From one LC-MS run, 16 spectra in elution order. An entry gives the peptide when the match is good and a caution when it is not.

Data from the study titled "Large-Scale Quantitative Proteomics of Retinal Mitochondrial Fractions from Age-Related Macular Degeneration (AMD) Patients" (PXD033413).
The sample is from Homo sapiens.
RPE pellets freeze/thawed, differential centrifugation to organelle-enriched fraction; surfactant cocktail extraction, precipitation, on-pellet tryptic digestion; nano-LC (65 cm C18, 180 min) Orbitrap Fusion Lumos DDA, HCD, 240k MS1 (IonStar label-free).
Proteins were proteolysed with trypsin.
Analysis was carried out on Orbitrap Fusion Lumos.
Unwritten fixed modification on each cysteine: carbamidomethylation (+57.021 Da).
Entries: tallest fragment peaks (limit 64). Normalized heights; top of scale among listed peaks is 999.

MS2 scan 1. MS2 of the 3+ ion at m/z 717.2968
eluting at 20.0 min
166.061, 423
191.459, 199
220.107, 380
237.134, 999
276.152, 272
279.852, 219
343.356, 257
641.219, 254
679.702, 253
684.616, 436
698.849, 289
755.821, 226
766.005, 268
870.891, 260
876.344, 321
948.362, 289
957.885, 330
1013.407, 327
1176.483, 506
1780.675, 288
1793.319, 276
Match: VHECDHPVYHSCHSEEK, probability 0.90
Peak identities: 237.134 -> b2, 1176.483 -> y9, 1013.407 -> y8, 876.344 -> y7, 948.362 -> y15-H2O^2, 276.152 -> y2

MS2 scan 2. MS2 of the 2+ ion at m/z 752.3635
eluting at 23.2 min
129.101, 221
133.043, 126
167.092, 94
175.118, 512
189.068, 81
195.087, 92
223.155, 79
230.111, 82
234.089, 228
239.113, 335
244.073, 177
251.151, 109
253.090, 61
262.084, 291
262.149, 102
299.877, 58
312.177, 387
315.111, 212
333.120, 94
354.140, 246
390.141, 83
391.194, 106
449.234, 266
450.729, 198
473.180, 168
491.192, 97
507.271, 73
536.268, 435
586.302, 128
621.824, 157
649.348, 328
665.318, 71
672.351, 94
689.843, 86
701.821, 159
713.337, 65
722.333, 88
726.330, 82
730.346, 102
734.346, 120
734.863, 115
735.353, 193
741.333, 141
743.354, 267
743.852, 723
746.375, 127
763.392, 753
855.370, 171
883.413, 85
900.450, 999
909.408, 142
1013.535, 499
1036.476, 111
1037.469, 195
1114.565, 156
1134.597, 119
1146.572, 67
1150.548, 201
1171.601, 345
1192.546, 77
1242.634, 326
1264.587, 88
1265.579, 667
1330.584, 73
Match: CTAGTLHNLSHHR, probability 0.99
Peak identities: 900.450 -> y7, 763.392 -> y6, 743.852 -> prec-NH3^2, 175.118 -> y1, 1013.535 -> y8, 536.268 -> y4, 312.177 -> y2, 1171.601 -> y10, 649.348 -> y5, 1242.634 -> y11, 262.084 -> b2, 743.354 -> prec-H2O^2, 449.234 -> y3, 234.089 -> a2, 315.111 -> b3-H2O, 450.729 -> y7^2, 1037.469 -> b10-H2O, 244.073 -> b2-H2O, 855.370 -> b8, 473.180 -> b5-H2O, 621.824 -> y11^2, 741.333 -> b7, 586.302 -> y10^2, 746.375 -> y6-NH3, 133.043 -> a1, 251.151 -> int. LH, 491.192 -> b5, 333.120 -> b3, 672.351 -> y12^2, 883.413 -> y7-NH3, 390.141 -> b4, 230.111 -> int. TAG, 223.155 -> int. LH-CO, 1192.546 -> b11, 507.271 -> y8^2, 713.337 -> a7

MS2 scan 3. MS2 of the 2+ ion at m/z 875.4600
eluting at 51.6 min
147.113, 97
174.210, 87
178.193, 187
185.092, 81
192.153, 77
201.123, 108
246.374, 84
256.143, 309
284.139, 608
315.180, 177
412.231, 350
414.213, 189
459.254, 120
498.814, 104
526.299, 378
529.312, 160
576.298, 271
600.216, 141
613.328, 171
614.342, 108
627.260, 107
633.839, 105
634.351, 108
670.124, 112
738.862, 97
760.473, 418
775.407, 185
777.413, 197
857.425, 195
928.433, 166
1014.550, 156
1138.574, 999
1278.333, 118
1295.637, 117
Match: TVPWKPLAEDSPPGQK, probability 0.90
Peak identities: 1138.574 -> y11, 526.299 -> y5, 775.407 -> y14^2, 613.328 -> y6, 928.433 -> y9, 201.123 -> b2, 633.839 -> y12^2, 147.113 -> y1

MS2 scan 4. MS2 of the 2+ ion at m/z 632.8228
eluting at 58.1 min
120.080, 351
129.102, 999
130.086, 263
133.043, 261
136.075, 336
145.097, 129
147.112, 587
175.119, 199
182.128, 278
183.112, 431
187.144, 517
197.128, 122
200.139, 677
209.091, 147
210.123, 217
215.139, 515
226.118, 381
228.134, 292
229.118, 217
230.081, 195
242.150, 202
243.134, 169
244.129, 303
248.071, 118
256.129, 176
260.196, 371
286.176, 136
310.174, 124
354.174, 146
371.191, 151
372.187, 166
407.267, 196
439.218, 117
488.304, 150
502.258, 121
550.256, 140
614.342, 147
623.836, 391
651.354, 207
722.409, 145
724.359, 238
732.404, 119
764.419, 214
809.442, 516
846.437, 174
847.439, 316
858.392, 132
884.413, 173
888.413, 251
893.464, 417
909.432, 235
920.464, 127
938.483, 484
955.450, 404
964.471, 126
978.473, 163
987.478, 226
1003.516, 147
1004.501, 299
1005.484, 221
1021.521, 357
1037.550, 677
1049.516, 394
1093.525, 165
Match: DKQELEDFIK, probability 0.99
Peak identities: 129.102 -> y1-H2O, 147.112 -> y1, 893.464 -> y7, 226.118 -> b2-H2O, 260.196 -> y2, 1021.521 -> y8, 120.080 -> F immonium, 244.129 -> b2, 1004.501 -> y8-NH3, 130.086 -> y1-NH3, 764.419 -> y6, 407.267 -> y3, 372.187 -> b3, 371.191 -> int. QEL, 1003.516 -> y8-H2O, 354.174 -> b3-H2O, 858.392 -> b7, 502.258 -> y8-H2O^2
Probably mixed in: QVVESAYEVIK/2 at m/z 632.84, with 228.134 -> b2, 722.409 -> y6, 809.442 -> y7, 938.483 -> y8, 1005.484 -> b9, 1037.550 -> y9

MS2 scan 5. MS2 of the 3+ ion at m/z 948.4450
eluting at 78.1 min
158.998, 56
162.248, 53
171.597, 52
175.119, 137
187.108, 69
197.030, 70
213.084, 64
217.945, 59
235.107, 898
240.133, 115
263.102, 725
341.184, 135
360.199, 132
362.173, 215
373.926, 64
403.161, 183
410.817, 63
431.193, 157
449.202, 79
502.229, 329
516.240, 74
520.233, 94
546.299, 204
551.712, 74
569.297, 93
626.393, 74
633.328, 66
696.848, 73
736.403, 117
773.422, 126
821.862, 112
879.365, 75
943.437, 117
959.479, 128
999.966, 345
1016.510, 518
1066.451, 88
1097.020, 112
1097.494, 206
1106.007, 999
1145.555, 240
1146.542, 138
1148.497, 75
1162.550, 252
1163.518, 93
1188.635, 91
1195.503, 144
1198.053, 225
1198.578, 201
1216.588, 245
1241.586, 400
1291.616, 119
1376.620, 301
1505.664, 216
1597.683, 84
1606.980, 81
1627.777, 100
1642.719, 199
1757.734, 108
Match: DFVSALPDKLDHECAEGGENLSVGQR, probability 0.99
Peak identities: 1106.007 -> y20^2, 235.107 -> a2, 263.102 -> b2, 1016.510 -> y10, 1241.586 -> y23^2, 999.966 -> y18^2, 502.229 -> b5-H2O, 1376.620 -> y13, 1162.550 -> y21^2, 1216.588 -> y12, 1145.555 -> y11, 1198.053 -> y22^2, 1505.664 -> y14, 362.173 -> b3, 1097.494 -> y20-NH3^2, 546.299 -> y5, 1198.578 -> y12-H2O, 1642.719 -> y15, 431.193 -> b4-H2O, 175.119 -> y1, 341.184 -> int. PDK, 360.199 -> y3, 959.479 -> y9, 773.422 -> y7, 821.862 -> y15^2, 1757.734 -> y16, 520.233 -> b5, 449.202 -> b4, 187.108 -> int. VS, 633.328 -> b6

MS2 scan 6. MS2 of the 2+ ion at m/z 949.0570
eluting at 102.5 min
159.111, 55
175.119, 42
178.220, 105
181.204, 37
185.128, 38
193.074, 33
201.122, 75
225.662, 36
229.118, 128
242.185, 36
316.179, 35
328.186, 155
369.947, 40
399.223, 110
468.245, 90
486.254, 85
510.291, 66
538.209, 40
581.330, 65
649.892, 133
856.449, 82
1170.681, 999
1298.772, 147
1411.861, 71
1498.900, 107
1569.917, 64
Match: DLVASLKPGTQVIVLSTR, probability 0.90
Peak identities: 1170.681 -> y11, 328.186 -> b3, 1298.772 -> y12, 649.892 -> y12^2, 229.118 -> b2, 399.223 -> b4, 1498.900 -> y14, 468.245 -> b5-H2O, 486.254 -> b5, 201.122 -> a2, 1411.861 -> y13, 581.330 -> b6-H2O, 1569.917 -> y15, 175.119 -> y1, 242.185 -> int. LK

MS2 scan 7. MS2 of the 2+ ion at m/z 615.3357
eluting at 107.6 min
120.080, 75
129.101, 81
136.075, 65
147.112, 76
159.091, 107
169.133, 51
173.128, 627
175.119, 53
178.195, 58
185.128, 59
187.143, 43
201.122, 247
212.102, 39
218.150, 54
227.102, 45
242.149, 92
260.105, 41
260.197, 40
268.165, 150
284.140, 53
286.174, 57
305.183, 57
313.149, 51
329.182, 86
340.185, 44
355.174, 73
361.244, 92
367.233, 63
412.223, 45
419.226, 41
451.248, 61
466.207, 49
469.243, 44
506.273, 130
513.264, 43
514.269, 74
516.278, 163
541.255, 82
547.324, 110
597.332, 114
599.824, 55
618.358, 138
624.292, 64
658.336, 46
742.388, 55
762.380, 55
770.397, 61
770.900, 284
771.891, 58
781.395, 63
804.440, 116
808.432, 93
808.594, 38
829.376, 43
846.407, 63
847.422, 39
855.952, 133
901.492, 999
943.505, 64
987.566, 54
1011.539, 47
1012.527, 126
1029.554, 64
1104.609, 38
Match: SLQPWAWTLK, probability 0.99
Peak identities: 901.492 -> y7, 173.128 -> a2, 201.122 -> b2, 618.358 -> y5, 506.273 -> y8-H2O^2, 1012.527 -> y8-NH3, 804.440 -> y6, 547.324 -> y4, 159.091 -> W immonium, 361.244 -> y3, 242.149 -> int. LQ, 329.182 -> b3, 541.255 -> int. PWAW, 129.101 -> y1-H2O, 147.112 -> y1, 355.174 -> int. PWA, 1029.554 -> y8, 451.248 -> y7^2, 284.140 -> int. PW, 1011.539 -> y8-H2O, 260.197 -> y2

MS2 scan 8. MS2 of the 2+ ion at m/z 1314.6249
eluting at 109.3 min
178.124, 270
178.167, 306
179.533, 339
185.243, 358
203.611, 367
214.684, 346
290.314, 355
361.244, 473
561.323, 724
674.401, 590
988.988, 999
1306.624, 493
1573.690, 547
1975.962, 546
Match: DVYSSTPTHDDVQQSFFLAETLK, probability 0.60
Peak identities: 561.323 -> y5, 674.401 -> y6, 1573.690 -> b14, 1975.962 -> y17, 361.244 -> y3

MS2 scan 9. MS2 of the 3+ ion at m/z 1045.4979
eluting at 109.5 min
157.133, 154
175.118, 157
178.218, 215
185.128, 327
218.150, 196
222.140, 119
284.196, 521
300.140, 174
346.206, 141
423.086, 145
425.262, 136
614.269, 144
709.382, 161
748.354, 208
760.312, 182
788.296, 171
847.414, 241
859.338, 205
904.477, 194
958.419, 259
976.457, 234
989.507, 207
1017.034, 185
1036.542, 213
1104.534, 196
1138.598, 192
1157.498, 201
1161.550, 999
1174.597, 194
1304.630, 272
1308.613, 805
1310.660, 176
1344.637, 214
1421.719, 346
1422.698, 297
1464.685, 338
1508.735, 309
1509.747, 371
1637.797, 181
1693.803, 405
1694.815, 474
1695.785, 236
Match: MSVMDSHAVAQSVLTLCGCHLQSYIQAK, probability 0.90
Peak identities: 1464.685 -> y12, 1304.630 -> y11, 958.419 -> b9, 989.507 -> y17^2, 859.338 -> b8, 1157.498 -> b11, 218.150 -> y2, 1138.598 -> y20^2, 760.312 -> a7, 300.140 -> b3-H2O, 788.296 -> b7, 709.382 -> y6, 614.269 -> b12-NH3^2, 346.206 -> y3

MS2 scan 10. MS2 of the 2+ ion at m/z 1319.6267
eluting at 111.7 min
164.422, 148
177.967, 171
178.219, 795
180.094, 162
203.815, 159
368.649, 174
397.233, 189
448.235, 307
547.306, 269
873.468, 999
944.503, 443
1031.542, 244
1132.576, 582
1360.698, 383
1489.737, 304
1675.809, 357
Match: YILNGGSEEWEDLTSAPSAAVTAEK, probability 0.90
Peak identities: 873.468 -> y9, 1132.576 -> y12, 944.503 -> y10, 1360.698 -> y14, 1675.809 -> y16, 448.235 -> y4, 1489.737 -> y15, 547.306 -> y5, 1031.542 -> y11

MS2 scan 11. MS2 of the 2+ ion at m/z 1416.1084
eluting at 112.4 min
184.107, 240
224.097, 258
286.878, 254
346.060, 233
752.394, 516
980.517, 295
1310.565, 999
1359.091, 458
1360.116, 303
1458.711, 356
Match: NPPPQDYESDDDSYEVLDLTEYAR, probability 0.60
Peak identities: 1310.565 -> y22^2, 752.394 -> y6, 1359.091 -> y23^2, 1458.711 -> y12, 184.107 -> a2

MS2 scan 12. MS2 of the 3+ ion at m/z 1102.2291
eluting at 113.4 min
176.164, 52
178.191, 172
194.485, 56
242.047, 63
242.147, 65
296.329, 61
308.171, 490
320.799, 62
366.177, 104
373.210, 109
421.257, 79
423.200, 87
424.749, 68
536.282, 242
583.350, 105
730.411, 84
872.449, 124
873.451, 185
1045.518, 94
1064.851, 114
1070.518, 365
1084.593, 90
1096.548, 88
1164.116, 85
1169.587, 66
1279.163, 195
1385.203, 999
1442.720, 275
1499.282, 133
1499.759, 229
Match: IGHLDPDTEYEISVLLTRPGEGGTGSPGPALR, probability 0.60
Peak identities: 1385.203 -> y27^2, 308.171 -> b3, 1442.720 -> y28^2, 536.282 -> b5, 1279.163 -> y25^2, 366.177 -> int. HLD, 1096.548 -> prec-NH3^3, 423.200 -> int. GHLD, 1164.116 -> y23^2, 421.257 -> b4

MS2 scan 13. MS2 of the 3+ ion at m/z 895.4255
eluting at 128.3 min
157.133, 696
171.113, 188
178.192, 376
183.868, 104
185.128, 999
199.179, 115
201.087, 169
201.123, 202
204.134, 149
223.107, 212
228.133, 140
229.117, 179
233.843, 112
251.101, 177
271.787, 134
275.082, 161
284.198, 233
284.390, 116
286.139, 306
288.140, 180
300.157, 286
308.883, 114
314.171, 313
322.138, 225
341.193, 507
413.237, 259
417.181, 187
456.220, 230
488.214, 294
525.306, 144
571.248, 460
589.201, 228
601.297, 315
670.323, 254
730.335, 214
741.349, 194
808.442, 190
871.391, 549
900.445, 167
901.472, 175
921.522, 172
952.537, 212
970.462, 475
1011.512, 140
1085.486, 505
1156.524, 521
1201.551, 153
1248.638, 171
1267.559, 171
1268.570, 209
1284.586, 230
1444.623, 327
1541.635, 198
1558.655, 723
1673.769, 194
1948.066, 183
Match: LAVEGMVAELINCQADVNAVDDH[Oxidation]GK, probability 0.98
Peak identities: 185.128 -> b2, 1558.655 -> y14, 157.133 -> a2, 871.391 -> y8, 1156.524 -> y11, 1085.486 -> y10, 970.462 -> y9, 1444.623 -> y13, 601.297 -> b6, 314.171 -> int. AEL, 286.139 -> int. VEG, 300.157 -> int. AVE, 413.237 -> b4, 284.198 -> b3, 1284.586 -> y12, 1268.570 -> y12-NH3+i, 201.123 -> int. VE-CO, 1541.635 -> y14-NH3, 171.113 -> int. AV, 417.181 -> int. VEGM, 288.140 -> int. GMV, 229.117 -> int. VE, 1267.559 -> y12-NH3, 201.087 -> int. AE, 900.445 -> b9, 275.082 -> int. NC, 204.134 -> y2, 228.133 -> int. IN

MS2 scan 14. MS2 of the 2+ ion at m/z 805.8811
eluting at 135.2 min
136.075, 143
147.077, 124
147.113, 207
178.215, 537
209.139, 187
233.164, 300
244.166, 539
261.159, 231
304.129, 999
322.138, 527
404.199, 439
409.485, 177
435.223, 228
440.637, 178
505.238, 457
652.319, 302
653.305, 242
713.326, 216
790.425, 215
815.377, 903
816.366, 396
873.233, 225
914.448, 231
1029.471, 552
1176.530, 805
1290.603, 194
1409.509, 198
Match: SSFLFDVYFTCPK, probability 0.99
Peak identities: 304.129 -> b3-H2O, 815.377 -> y6, 1176.530 -> y9, 1029.471 -> y8, 244.166 -> y2, 322.138 -> b3, 505.238 -> y4, 404.199 -> y3, 652.319 -> y5, 233.164 -> int. FL-CO, 261.159 -> int. FL, 914.448 -> y7, 435.223 -> b4, 147.113 -> y1, 136.075 -> Y immonium, 147.077 -> a2

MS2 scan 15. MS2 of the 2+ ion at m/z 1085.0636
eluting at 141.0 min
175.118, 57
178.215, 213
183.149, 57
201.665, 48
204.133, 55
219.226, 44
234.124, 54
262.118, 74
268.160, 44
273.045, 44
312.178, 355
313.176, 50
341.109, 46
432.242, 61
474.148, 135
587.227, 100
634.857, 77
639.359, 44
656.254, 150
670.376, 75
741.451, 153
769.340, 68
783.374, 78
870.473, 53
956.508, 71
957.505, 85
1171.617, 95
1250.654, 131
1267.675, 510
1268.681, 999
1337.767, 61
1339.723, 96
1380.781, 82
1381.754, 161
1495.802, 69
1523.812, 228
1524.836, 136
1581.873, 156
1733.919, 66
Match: NFSSPLPSPAGMLEPLVLDGK, probability 0.90
Peak identities: 1523.812 -> y15, 741.451 -> y7, 1339.723 -> y13, 1171.617 -> y11, 670.376 -> y13^2, 262.118 -> b2, 1733.919 -> y17, 432.242 -> y4, 204.133 -> y2, 234.124 -> a2

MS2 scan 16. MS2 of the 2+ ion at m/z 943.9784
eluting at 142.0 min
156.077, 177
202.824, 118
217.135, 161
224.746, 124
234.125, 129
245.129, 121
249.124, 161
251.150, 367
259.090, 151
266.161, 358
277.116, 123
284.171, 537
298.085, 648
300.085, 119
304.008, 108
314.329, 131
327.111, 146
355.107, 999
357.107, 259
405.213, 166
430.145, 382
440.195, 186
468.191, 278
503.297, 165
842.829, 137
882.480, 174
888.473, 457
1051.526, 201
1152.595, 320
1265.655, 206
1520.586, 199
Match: MLETFLTYPMFQIPR, probability 0.90
Peak identities: 888.473 -> y7, 1265.655 -> y10, 1051.526 -> y8, 217.135 -> a2, 245.129 -> b2